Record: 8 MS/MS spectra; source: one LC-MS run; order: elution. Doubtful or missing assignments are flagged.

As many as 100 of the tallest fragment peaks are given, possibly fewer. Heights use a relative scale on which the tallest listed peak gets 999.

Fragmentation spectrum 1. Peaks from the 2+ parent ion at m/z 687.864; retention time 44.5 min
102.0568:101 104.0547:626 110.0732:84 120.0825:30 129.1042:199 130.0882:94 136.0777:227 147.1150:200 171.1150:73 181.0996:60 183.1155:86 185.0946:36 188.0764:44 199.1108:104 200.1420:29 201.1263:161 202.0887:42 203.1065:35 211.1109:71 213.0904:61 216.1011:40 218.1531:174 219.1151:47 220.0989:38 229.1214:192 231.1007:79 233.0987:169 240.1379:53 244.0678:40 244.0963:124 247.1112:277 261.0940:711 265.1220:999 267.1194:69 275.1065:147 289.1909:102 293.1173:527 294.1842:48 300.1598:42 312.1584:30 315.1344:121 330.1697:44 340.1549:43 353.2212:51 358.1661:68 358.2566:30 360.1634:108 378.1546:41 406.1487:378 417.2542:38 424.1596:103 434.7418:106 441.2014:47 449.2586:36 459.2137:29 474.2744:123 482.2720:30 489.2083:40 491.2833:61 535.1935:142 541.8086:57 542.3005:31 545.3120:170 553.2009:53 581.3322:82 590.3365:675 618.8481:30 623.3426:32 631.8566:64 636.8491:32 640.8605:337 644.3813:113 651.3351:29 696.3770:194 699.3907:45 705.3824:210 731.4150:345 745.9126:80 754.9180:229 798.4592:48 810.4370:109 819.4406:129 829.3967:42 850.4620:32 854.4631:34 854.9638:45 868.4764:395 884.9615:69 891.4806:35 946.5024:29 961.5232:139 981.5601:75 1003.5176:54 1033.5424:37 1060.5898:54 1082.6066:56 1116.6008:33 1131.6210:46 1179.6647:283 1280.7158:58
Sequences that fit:
1) NEAVYVNELAPR [low, 45%]
2) something else [low, 55%]
What each peak is:
102.06	imm. E
136.08	imm. Y
216.10	a2
244.10	b2
315.13	b3
699.39	y6
798.46	y7
961.52	y8
1060.59	y9

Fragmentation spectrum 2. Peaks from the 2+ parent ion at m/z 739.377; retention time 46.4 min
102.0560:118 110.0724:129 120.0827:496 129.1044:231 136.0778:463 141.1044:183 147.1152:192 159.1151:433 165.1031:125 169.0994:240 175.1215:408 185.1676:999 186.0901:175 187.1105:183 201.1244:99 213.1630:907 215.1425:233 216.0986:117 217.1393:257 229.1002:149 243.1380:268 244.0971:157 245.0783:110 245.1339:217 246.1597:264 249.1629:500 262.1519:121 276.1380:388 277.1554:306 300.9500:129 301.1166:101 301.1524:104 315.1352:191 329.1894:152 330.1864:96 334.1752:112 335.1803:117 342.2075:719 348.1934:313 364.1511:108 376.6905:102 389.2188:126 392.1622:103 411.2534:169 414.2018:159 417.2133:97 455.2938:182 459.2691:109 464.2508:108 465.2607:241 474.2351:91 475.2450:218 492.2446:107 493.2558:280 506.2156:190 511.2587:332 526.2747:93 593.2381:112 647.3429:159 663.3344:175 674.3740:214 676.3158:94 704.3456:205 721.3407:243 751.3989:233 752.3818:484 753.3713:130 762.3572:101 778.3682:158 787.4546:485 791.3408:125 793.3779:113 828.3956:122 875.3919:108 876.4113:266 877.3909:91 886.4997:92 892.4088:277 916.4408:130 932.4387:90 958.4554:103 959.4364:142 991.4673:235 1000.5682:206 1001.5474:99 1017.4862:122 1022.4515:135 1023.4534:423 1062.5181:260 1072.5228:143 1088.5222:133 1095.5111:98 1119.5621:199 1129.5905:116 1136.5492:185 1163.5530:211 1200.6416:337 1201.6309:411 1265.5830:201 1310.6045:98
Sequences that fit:
1) LVELMNN(deam)GM(ox)NVAR [fairly high, 90%]
Modified residues: deamidation on N7 and oxidation on M9; Monoisotopic mass: 1476.7065 Da; Intensity explained: 23%; Cleavages seen: 8 of 12; Source protein: Pyruvate kinase (pyk, A0A1D2LXA8)
What each peak is:
102.06	imm. E
175.12	y1
185.17	a2
213.16	b2
246.16	y2
342.21	b3
455.29	b4
663.33	y6
778.37	y7
892.41	y8
1023.45	y9
1265.58	y11

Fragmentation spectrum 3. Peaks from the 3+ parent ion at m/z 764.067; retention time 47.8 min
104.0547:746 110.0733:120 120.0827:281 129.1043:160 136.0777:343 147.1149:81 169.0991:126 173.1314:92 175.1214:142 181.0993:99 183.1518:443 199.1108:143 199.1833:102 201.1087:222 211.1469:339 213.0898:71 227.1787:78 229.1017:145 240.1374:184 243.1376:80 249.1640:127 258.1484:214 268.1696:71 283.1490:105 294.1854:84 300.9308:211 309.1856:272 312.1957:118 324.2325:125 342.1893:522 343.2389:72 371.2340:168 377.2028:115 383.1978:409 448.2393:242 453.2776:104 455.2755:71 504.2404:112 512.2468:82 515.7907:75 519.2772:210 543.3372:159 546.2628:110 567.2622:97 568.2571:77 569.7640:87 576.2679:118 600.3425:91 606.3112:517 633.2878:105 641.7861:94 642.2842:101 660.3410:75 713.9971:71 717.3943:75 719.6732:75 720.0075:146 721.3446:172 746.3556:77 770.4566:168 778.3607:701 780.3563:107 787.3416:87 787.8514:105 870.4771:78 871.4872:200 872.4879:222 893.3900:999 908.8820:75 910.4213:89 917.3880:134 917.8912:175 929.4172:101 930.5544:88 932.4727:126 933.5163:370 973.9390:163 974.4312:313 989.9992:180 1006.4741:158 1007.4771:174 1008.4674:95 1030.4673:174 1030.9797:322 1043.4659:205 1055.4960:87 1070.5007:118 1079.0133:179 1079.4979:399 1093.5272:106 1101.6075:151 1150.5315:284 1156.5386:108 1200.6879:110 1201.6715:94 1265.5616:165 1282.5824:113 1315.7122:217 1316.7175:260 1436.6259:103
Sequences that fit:
1) TPIPW(ox)SSADNAGFTTGKPWLK [very low, 30%]
2) something else [medium, 70%]
What each peak is:
120.08	imm. F
129.10	y1-H2O
147.11	y1
181.10	b2-H2O
199.11	b2
294.19	b3-H2O
312.20	b3
543.34	y4
660.34	y18 3+
930.55	y8
932.47	y17-H2O 2+
990.00	y18 2+
1007.48	b19-NH3 2+
1156.54	b11

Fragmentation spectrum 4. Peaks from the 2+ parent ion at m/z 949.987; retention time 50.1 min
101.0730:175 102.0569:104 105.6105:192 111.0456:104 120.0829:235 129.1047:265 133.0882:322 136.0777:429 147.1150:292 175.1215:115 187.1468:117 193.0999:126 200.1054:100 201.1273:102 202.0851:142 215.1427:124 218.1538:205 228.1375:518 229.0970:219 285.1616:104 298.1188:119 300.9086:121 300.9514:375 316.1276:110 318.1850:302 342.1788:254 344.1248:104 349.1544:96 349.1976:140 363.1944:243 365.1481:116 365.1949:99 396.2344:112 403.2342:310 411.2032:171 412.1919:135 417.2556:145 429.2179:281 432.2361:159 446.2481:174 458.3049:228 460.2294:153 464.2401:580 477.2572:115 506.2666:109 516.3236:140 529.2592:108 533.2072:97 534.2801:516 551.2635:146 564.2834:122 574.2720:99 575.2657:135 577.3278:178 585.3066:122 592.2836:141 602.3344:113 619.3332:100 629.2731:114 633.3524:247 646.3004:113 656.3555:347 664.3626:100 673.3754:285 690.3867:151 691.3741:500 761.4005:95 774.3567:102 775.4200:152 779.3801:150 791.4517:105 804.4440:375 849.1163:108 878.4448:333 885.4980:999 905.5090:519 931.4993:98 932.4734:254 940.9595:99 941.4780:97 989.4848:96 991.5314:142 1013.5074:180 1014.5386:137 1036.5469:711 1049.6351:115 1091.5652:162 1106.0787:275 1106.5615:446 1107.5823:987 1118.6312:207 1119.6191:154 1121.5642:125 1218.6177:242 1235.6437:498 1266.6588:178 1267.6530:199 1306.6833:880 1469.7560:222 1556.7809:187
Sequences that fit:
1) LNNSYAQAMTLNITSEK via the M+1 peak [high, 99%]
Modified residues: none; Monoisotopic mass: 1896.9251 Da; Intensity explained: 45%; Cleavages seen: 14 of 16; Source protein: isochorismate synthase (CNY62_10545, A0A291BZK2)
What each peak is:
101.07	imm. Q
102.06	imm. E
129.10	y1-H2O
136.08	imm. Y
147.12	y1
228.14	b2
298.12	NNS-H2O internal
316.13	NNS internal
342.18	b3
363.19	y3
365.15	NSY internal
411.20	b4-H2O
412.19	b4-NH3
429.22	b4
460.23	MTLN internal
464.24	y4
564.28	a5
574.27	b5-H2O
577.33	y5
592.28	b5
646.30	b6-NH3
691.37	y6
774.36	b7-NH3
804.44	y7
905.51	y8
940.96	parent-NH3 2+
1036.55	y9
1107.58	y10
1218.62	y11-NH3
1235.64	y11
1306.68	y12
1469.76	y13
1556.78	y14

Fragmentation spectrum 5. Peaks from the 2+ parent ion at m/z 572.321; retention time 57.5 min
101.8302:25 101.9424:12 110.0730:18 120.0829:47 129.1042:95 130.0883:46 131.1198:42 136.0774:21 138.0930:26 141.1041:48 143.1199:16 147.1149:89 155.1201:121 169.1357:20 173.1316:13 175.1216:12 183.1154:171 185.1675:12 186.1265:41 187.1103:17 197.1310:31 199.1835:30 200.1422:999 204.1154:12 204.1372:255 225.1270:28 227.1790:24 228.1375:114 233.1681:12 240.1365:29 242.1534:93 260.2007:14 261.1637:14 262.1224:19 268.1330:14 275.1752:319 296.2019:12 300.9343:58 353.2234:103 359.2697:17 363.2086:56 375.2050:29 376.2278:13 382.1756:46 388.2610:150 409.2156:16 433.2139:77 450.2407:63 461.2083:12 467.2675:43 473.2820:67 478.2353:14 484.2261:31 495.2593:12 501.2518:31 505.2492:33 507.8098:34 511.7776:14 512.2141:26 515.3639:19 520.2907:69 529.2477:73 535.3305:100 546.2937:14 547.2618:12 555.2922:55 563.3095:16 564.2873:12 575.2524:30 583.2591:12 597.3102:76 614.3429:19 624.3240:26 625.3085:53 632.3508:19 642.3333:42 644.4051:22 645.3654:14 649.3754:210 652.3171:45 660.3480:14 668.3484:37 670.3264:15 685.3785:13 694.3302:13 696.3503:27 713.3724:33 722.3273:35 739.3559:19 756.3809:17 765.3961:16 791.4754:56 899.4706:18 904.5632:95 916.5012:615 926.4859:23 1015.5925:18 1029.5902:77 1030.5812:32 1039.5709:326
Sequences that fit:
1) NLD(-h2o)GLNFLAGK [fairly high, 85%]
2) something else [very low, 15%]
Modified residues: dehydration on D3; Monoisotopic mass: 1142.6084 Da; Intensity explained: 58%; Cleavages seen: 9 of 10; Source protein: Glucose-6-phosphate isomerase (pgi, A0A1D2LA04)
What each peak is:
120.08	imm. F
129.10	y1-H2O
130.09	y1-NH3
147.11	y1
186.13	y2-H2O
187.11	y2-NH3
200.14	a2
204.14	y2
228.14	b2
233.17	FL-CO internal
242.15	LAG internal
261.16	FL internal
262.12	NF internal
268.13	LD(-h2o)G internal
275.18	y3
375.21	LNF internal
382.18	b4
388.26	y4
450.24	y9-NH3 2+
467.27	a5
478.24	b5-NH3
495.26	b5
535.33	y5
563.31	parent-H2O 2+
632.35	y6-NH3
649.38	y6
739.36	b7-NH3
756.38	b7
899.47	y9-NH3
916.50	y9
1029.59	y10

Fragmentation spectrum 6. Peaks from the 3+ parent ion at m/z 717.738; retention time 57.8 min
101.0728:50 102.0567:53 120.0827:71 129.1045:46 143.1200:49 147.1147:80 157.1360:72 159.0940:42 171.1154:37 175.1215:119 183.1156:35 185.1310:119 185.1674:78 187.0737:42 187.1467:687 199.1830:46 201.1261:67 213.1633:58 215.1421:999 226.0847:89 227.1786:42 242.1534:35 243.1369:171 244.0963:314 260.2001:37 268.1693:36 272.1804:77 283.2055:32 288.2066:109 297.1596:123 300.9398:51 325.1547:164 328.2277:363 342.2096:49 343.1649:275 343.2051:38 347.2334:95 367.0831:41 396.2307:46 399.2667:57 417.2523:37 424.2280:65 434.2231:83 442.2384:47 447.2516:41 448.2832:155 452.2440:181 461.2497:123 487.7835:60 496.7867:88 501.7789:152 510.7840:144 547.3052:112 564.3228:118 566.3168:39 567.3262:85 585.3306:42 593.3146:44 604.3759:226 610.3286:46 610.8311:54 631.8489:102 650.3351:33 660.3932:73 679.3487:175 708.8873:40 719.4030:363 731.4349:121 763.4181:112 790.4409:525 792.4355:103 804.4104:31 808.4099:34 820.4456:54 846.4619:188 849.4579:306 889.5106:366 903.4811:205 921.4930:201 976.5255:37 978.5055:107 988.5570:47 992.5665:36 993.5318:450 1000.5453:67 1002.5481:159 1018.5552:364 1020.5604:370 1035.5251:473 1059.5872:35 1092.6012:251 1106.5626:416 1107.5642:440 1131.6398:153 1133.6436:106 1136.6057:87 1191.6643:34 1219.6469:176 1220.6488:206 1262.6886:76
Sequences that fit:
1) VLGH(cam)EGIGTVIEVADGVTSLK [low, 60%]
2) VLGHE(cam)GIGTVIEVADGVTSLK [very low, 10%]
3) something else [very low, 30%]
The fragments leave the site open.
What each peak is, taking the likeliest candidate:
102.06	imm. E
129.10	y1-H2O
147.11	y1
185.17	a2
213.16	b2
244.10	ADG internal
260.20	y2
297.16	b5 2+
342.21	VIE internal
343.16	VADG internal
347.23	y3
448.28	y4
452.24	b9-H2O 2+
461.25	b9 2+
501.78	b10-H2O 2+
510.78	b10 2+
567.33	b11 2+
593.31	b5
604.38	y6
631.85	b12 2+
650.34	b6
719.40	y7
763.42	b7
790.44	y8
820.45	b8
889.51	y9
903.48	b9-H2O
921.49	b9
992.57	a10
1000.55	y10-H2O
1002.55	b10-H2O
1018.56	y10
1020.56	b10
1131.64	y11
1133.64	b11
1262.69	b12

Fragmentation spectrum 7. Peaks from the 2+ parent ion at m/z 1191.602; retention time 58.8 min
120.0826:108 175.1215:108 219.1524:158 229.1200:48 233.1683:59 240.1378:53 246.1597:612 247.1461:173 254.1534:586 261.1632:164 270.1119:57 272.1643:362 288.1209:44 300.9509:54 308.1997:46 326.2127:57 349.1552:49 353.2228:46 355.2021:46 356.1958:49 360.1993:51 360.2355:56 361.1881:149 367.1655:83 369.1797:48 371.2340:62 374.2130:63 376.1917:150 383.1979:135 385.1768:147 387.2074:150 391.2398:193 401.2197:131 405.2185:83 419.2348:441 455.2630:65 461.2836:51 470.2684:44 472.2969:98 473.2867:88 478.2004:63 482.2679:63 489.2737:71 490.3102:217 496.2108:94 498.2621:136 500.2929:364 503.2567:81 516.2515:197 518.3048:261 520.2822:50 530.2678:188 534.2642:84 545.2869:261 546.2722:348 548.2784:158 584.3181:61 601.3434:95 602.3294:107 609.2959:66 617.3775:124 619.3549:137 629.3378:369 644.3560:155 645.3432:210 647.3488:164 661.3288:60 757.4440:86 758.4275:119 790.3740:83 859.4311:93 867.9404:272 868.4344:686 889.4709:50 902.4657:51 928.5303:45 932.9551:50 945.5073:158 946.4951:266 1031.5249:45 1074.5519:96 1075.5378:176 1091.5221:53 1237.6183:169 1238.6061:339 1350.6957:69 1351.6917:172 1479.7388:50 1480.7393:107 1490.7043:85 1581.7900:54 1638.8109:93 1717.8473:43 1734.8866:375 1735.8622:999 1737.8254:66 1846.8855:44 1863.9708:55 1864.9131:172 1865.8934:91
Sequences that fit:
1) GTIFVEPGTEIYEGMIVGQN(deam)AR [high, 98%]
Modified residues: deamidation on N20; Monoisotopic mass: 2381.1573 Da; Intensity explained: 66%; Cleavages seen: 18 of 21; Source protein: Large ribosomal subunit assembly factor BipA (typA, A0A1D2L7H3)
What each peak is:
120.08	imm. F
175.12	y1
219.15	FV-CO internal
229.12	VE internal
233.17	IF-CO internal
246.16	y2
247.15	FV internal
254.15	b3-H2O
261.16	IF internal
272.16	b3
360.24	IFV internal
361.19	y3
376.19	FVE internal
383.20	VEPG internal
385.18	EPGT internal
391.24	a4
401.22	b4-H2O
419.23	b4
461.28	TIFV internal
490.31	a5
498.26	PGTEI internal
500.29	b5-H2O
518.30	b5
546.27	y5
619.35	a6
629.34	b6-H2O
645.34	y6
647.35	b6
661.33	PGTEIY internal
758.43	y7
859.43	y16-H2O 2+
868.43	y16 2+
889.47	y8
902.47	b9
932.96	y17 2+
946.50	y9
1031.52	b10
1075.54	y10
1238.61	y11
1351.69	y12
1480.74	y13
1581.79	y14
1638.81	y15
1717.85	y16-H2O
1735.86	y16
1846.89	y17-H2O
1864.91	y17

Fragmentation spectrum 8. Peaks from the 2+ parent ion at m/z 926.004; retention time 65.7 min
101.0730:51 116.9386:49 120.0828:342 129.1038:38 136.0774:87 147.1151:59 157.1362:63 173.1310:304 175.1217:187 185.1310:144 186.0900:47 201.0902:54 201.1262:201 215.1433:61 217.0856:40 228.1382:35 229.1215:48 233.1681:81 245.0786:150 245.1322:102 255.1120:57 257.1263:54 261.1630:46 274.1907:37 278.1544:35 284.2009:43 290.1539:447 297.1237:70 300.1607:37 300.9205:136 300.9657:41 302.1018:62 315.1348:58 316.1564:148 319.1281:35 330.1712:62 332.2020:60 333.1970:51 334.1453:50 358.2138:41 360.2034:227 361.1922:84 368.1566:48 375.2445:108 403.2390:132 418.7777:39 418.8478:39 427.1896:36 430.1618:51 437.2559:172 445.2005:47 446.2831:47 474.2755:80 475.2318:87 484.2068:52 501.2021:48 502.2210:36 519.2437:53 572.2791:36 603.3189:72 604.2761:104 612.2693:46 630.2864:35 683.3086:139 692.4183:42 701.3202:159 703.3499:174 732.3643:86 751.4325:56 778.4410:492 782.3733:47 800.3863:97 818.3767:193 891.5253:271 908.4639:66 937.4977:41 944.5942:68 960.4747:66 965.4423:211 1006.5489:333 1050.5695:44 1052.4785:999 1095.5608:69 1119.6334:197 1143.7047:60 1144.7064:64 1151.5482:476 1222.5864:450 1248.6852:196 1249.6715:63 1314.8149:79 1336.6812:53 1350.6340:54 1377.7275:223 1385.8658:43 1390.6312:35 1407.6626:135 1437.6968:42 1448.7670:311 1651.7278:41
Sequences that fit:
1) AAFIAEELDLPMIYVR [high, 99%]
Modified residues: none; Monoisotopic mass: 1849.9648 Da; Intensity explained: 34%; Cleavages seen: 11 of 15; Source protein: Orotate phosphoribosyltransferase (pyrE, A0A1D2LXV8)
What each peak is:
120.08	imm. F
136.08	imm. Y
175.12	y1
274.19	y2
290.15	b3
332.20	AFI internal
375.24	a4
403.24	b4
437.26	y3
446.28	a5
474.28	b5
603.32	b6
732.36	b7
778.44	y6
891.53	y7
960.47	b9
1006.55	y8
1119.63	y9
1248.69	y10
1377.73	y11
1448.77	y12

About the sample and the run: Experimental condition: material: bacterial cells; medium: meat simulation medium; time: exponential growth phase. Digestion enzyme: trypsin. Fragmentation by HCD; spectra measured on Q Exactive HF-X.